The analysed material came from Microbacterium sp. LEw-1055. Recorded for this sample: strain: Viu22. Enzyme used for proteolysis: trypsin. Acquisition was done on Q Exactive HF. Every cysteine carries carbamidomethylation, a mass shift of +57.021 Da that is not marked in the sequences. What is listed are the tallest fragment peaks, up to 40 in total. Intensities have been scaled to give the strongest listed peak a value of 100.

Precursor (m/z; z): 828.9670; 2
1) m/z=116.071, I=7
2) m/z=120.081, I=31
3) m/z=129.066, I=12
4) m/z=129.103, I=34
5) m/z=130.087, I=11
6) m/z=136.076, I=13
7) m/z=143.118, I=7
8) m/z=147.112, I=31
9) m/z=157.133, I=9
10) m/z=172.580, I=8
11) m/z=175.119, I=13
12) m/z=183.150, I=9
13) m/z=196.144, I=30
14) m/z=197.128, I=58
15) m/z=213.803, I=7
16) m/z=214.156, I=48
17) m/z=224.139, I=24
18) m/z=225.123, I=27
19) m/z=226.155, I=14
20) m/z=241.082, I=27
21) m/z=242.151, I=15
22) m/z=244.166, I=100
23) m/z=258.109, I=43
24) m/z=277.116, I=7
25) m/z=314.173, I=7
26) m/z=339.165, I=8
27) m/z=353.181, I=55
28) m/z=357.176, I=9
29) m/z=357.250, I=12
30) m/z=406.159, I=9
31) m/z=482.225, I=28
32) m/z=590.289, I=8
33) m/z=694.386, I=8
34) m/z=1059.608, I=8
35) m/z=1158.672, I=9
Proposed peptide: QLQEVLFEELALPK
Conf.: high
Could also be: n/a
Theoretical neutral mass: 1655.9134 Da | Matched intensity: 71% | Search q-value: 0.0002 | Neutral mass: 1655.919 Da
Fragment ions:
1) m/z=116.071, I=7 [unassigned]
2) m/z=120.081, I=31 [imm. F]
3) m/z=129.066, I=12 [unassigned]
4) m/z=129.103, I=34 [y1-H2O]
5) m/z=130.087, I=11 [y1-NH3]
6) m/z=136.076, I=13 [unassigned]
7) m/z=143.118, I=7 [unassigned]
8) m/z=147.112, I=31 [y1]
9) m/z=157.133, I=9 [unassigned]
10) m/z=172.580, I=8 [unassigned]
11) m/z=175.119, I=13 [unassigned]
12) m/z=183.150, I=9 [unassigned]
13) m/z=196.144, I=30 [unassigned]
14) m/z=197.128, I=58 [unassigned]
15) m/z=213.803, I=7 [unassigned]
16) m/z=214.156, I=48 [a2]
17) m/z=224.139, I=24 [b2-H2O]
18) m/z=225.123, I=27 [b2-NH3]
19) m/z=226.155, I=14 [y2-H2O]
20) m/z=241.082, I=27 [unassigned]
21) m/z=242.151, I=15 [b2]
22) m/z=244.166, I=100 [y2]
23) m/z=258.109, I=43 [int(QE)]
24) m/z=277.116, I=7 [unassigned]
25) m/z=314.173, I=7 [int(ELA)]
26) m/z=339.165, I=8 [int(QEV-H2O)]
27) m/z=353.181, I=55 [b3-NH3]
28) m/z=357.176, I=9 [int(QEV)]
29) m/z=357.250, I=12 [y3]
30) m/z=406.159, I=9 [int(FEE)]
31) m/z=482.225, I=28 [b4-NH3]
32) m/z=590.289, I=8 [unassigned]
33) m/z=694.386, I=8 [b6-NH3]
34) m/z=1059.608, I=8 [y9]
35) m/z=1158.672, I=9 [y10]